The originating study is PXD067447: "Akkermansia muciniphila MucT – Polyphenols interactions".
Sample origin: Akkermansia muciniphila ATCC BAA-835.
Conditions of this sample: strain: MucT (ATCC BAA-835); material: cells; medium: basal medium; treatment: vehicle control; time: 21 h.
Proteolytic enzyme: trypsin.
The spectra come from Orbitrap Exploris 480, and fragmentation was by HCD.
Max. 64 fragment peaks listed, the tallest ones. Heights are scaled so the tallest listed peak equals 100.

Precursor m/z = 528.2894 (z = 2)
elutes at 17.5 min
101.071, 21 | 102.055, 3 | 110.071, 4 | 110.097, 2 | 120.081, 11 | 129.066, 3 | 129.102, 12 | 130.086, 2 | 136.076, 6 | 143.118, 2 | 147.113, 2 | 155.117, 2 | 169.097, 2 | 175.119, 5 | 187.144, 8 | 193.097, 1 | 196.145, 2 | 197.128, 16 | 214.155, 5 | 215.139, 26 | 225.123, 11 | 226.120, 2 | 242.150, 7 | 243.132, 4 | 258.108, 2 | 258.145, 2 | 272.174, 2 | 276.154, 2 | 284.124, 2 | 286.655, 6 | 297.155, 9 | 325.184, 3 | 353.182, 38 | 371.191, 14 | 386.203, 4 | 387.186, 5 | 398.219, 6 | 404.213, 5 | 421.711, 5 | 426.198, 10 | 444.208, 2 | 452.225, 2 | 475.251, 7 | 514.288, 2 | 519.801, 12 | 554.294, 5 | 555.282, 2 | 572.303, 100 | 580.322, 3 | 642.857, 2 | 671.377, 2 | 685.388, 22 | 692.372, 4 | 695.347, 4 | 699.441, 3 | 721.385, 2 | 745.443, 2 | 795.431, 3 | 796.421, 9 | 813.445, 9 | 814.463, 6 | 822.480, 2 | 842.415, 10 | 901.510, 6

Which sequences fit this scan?
ELQIPAQEK [almost certain, 99%]

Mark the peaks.
572.303,y(5)
353.182,b(3)-H2O
215.139,a(2)
685.388,y(6)
101.071,immonium Q
371.191,b(3)
129.102,y(1)-H2O
225.123,b(2)-H2O
426.198,internal PAQE
796.421,y(7)-NH3
297.155,internal PAQ
813.445,y(7)
242.150,internal LQ
475.251,y(4)
286.655,y(5)^2
398.219,y(7)-H2O^2
214.155,internal LQ-CO
387.186,y(3)-NH3
554.294,y(5)-H2O
404.213,y(3)
243.132,b(2)
386.203,y(3)-H2O
102.055,a(1)
795.431,y(7)-H2O
276.154,y(2)
555.282,y(5)-NH3
147.113,y(1)
130.086,y(1)-NH3
169.097,internal PA
258.145,y(2)-H2O
258.108,internal QE
Another precursor seems to contribute: TLFDKYNR, 2+, precursor 528.78. Ions: y(1) 175.119, y(3) 452.225, y(4) 580.322, y(5) 695.347, y(6) 842.415